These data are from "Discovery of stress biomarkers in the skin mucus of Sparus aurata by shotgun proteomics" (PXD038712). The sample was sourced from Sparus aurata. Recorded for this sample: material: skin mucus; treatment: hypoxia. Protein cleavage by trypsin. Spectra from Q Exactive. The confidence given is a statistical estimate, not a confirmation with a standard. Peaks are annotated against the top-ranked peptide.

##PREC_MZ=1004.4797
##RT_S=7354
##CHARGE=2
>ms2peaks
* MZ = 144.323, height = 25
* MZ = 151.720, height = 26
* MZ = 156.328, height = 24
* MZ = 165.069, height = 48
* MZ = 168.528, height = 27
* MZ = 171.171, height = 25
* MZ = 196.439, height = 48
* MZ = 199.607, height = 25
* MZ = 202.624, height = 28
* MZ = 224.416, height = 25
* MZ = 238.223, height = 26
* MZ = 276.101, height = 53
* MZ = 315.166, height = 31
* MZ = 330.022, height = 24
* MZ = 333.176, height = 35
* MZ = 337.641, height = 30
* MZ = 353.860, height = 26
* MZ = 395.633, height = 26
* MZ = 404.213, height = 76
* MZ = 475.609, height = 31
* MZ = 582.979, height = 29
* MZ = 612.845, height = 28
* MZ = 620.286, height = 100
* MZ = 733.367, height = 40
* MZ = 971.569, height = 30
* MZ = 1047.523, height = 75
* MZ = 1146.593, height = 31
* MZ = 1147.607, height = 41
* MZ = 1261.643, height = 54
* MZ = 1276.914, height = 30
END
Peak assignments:
y3 +EGK	333.176
y4 +A	404.213
y6 +SE	620.286
y7 +L	733.367
y10 +NSL	1047.523
y11 +V	1146.593
b2 +M[Oxidation]Q	276.101
y3-18	315.166
Peptide matches: {"M[Oxidation]QTELENVNSLLSEAEGK": 0.90}
PTMs: oxidation on M1 | Formula: C82H138N22O34S | Theoretical neutral mass: 2006.9467 Da | Precursor mass error: -0.9 ppm | Explained intensity: 39% | Cleavages seen: 7 of 17 | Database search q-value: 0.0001 | Neutral mass: 2006.945 Da | Stretches of unproven order: M1-Q2, T3-N7, N9-L11, S13-E14, E16-K18